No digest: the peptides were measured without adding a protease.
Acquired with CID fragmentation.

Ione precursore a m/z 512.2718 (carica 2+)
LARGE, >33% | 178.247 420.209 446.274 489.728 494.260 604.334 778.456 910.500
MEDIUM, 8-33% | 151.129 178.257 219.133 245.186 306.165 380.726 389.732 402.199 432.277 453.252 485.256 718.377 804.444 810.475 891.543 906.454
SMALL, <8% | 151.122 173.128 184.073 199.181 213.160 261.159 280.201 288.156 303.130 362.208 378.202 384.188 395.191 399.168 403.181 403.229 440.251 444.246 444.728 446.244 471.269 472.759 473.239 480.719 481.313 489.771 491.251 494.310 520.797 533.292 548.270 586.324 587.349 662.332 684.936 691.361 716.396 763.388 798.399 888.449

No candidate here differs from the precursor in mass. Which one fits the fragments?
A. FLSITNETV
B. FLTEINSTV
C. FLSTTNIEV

It's B: FLTEINSTV. Matches (b and y ions) = 4 for A, 12 for B and 3 for C.

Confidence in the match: 99%
Marked peaks: 219.13 y2, 261.16 b2, 288.16 y3-H2O, 303.13 internal NST, 306.17 y3, 362.21 b3, 402.20 y4-H2O, 403.18 y4-NH3, 420.21 y4, 473.24 b4-H2O, 491.25 b4, 533.29 y5, 586.32 b5-H2O, 604.33 b5, 662.33 y6, 718.38 b6, 763.39 y7, 888.45 b8-H2O, 906.45 b8